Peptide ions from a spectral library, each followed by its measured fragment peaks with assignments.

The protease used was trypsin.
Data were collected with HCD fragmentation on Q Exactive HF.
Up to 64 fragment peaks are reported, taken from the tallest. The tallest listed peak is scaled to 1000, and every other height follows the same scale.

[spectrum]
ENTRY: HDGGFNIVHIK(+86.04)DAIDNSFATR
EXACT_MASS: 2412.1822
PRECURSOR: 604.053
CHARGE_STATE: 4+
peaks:
165.055 234
175.119 150 "y1"
182.081 490
185.165 84
191.117 69 "int(FA-28)"
205.064 82
207.113 111
219.113 80 "int(FA)"
230.077 171 "int(DN)"
253.093 281 "b2"
253.118 168
270.108 81
276.166 129 "y2"
288.119 88
347.203 582 "y3"
359.156 212
401.203 61 "int(K(+86.04)DA)"
419.156 64
421.535 120
421.869 141
470.546 66
470.880 81
472.240 101
489.234 277 "b9^2+"
494.272 408 "y4"
510.269 105
537.740 147
546.746 449 "y10-17^2+"
581.304 475 "y5"
623.290 72
623.350 173
628.247 107 "b6"
631.799 960
652.841 116 "b11^2+"
663.261 61
695.346 149 "y6"
696.341 78
701.347 64 "b12-18^2+"
701.847 75 "b12-17^2+"
705.316 776
710.354 828 "b12^2+"
731.876 130
736.436 336
741.331 94 "b7"
745.872 1000 "b13^2+"
764.855 92
765.354 130
776.346 134
778.852 101
779.350 156
788.415 63
792.362 111 "y7-18"
793.346 272 "y7-17"
799.913 61
802.415 138 "b14^2+"
810.373 556 "y7"
840.399 165 "b8"
849.519 177
877.391 60
920.557 98
977.454 75 "b9"
1090.539 74 "b10"
1092.481 60
1093.487 63
Conf.: 90%

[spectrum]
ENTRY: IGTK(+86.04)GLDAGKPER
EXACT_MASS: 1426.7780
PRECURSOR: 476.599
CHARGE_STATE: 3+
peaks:
152.107 53
159.076 89 "int(GT)"
170.118 326
171.113 182 "b2"
175.119 244 "y1"
180.102 57
181.053 66
186.124 169 "int(GK)"
187.144 1000
199.181 93
215.139 480
227.175 79
239.095 89
272.160 91 "b3"
293.668 86 "y5^2+"
295.103 73
299.062 43
312.177 39
316.186 46 "int(TK(+86.04))"
328.223 161
329.187 278 "y6^2+"
355.197 180 "int(KPE)"
369.122 83
369.735 148
373.209 91 "int(GTK(+86.04))"
385.243 72 "int(K(+86.04)GL)"
386.701 245 "y7^2+"
401.214 784 "y3"
412.219 37 "int(GKPE)"
413.225 172 "b8-17^2+"
413.895 40
419.899 107 "y11^3+"
427.232 38
430.229 58 "int(GTK(+86.04)G)"
432.902 117
443.243 40 "y8^2+"
468.282 44 "b4-18"
470.597 134 "p-18^3+"
471.754 298 "y9^2+"
494.015 39
500.271 42 "int(K(+86.04)GLD)"
512.294 356
515.319 40 "a5"
525.304 124 "b5-18"
529.310 42 "y4"
543.313 58 "b5"
569.813 46 "y10-18^2+"
577.249 41
578.820 236 "y10^2+"
586.331 328 "y5"
625.378 542
629.344 108 "y11^2+"
638.387 45 "b6-18"
639.840 39
640.337 65 "y6-17"
648.849 186 "y12-18^2+"
657.367 362 "y6"
657.855 399 "y12^2+"
690.331 38
691.340 57
738.462 835
772.395 505 "y7"
885.481 96 "y8"
942.500 353 "y9"
Conf.: 90%

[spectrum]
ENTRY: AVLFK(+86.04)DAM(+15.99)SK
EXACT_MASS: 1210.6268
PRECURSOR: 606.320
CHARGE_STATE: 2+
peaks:
167.071 28
170.118 115
171.113 560 "b2"
183.149 27
187.144 85
216.098 27
226.118 54
228.134 28
232.112 31
233.165 230
234.145 57 "y2"
239.175 69
243.080 211
244.129 48
260.106 414
261.156 194
284.197 234 "b3"
300.934 68
312.101 44
329.128 51
330.166 95
347.138 88
352.150 35
362.207 46
374.240 147
381.179 66 "y3"
391.192 51 "y6^2+"
431.265 34 "b4"
447.223 28
452.217 141 "y4"
455.720 40 "y7-18^2+"
463.181 33
464.727 211 "y7^2+"
475.291 57 "int(LFK(+86.04))"
489.267 189 "y8-64^2+"
503.246 98 "y5-64"
507.310 25
521.268 214 "y8^2+"
532.274 116
562.252 37
567.244 363 "y5"
571.320 40
580.261 49
589.281 32
602.350 124
675.334 37
693.343 28
703.399 262
717.378 125 "y6-64"
763.364 37 "y6-18"
781.375 539 "y6"
864.446 186 "y7-64"
866.462 211
910.434 37 "y7-18"
928.444 502 "y7"
935.486 68
953.381 30
953.493 1000
977.532 144 "y8-64"
1041.527 366 "y8"
1046.511 35
1063.534 32
1064.525 172
1081.548 60
Conf.: 90%

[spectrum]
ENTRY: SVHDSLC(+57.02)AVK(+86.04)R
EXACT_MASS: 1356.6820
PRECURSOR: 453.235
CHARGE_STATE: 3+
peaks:
159.113 53 "a2"
170.118 57
171.113 24 "int(AV)"
173.128 60 "int(SL-28)"
175.119 242 "y1"
187.108 24 "b2"
201.123 26 "int(SL)"
203.066 22 "int(DS)"
204.080 45
207.112 90
213.517 36
235.108 60
241.065 25
244.663 47 "y3^2+"
253.093 98 "int(HD)"
263.124 22
297.156 77
297.648 37
300.924 41
300.943 45
306.161 287
322.114 38 "int(HDS-18)"
324.167 52 "b3"
328.671 39
340.124 39 "int(HDS)"
351.193 21
358.068 39
360.197 50 "y5^2+"
372.223 68 "y2-17"
386.676 37
389.251 356 "y2"
400.174 20 "b7^2+"
435.198 32
439.194 88 "b4"
468.274 29
470.308 38 "y3-18"
488.319 522 "y3"
508.216 102 "b5-18"
511.794 35
526.226 205 "b5"
541.345 22 "y4-18"
559.357 1000 "y4"
559.406 52
561.328 42
593.303 40
603.287 43
611.314 65 "a6"
621.300 211 "b6-18"
639.311 157 "b6"
656.335 54
666.282 31
702.360 37 "y5-17"
708.330 77
719.387 352 "y5"
756.458 22
799.339 75 "b7"
808.581 23
821.460 26
822.460 52
870.376 60 "b8"
913.466 27
1049.550 21
1127.549 22
1273.246 24
Conf.: 90%